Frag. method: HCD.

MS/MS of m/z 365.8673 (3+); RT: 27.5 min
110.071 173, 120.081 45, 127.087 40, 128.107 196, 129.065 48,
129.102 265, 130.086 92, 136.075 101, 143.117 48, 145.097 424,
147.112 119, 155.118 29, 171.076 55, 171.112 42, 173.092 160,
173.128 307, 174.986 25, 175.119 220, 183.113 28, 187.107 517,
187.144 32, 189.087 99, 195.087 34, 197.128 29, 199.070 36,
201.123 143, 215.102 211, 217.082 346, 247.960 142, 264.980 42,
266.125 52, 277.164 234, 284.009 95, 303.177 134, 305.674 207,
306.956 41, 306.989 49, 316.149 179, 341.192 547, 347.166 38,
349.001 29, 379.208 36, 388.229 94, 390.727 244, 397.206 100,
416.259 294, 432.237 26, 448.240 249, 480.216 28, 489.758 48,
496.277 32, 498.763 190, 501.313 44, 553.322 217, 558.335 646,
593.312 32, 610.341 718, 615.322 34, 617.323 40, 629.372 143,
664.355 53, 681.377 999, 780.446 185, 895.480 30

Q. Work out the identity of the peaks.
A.
681.377	y6+
610.341	y5+
341.192	y6++
187.107	int(DV-CO)
217.082	int(TD)
173.128	a2+
416.259	y3+
448.240	y8++
390.727	y7++
277.164	y4++
175.119	y1+
553.322	y4+
215.102	int(DV)
305.674	y5++
498.763	y9++
780.446	y7+
316.149	b3+
110.071	immonium H
201.123	b2+
303.177	y2+
189.087	int(TD-CO)
664.355	y6-NH3+
266.125	int(AGH)
143.117	int(VA-CO)
129.065	int(AG)
489.758	y9-H2O++
171.112	int(VA)
199.070	int(TD-H2O)
379.208	int(HLQ)
195.087	int(GH)
593.312	y5-NH3+
895.480	y8+
183.113	b2-H2O+

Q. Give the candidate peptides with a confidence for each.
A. {"VTDVAGHLQR": "99%"}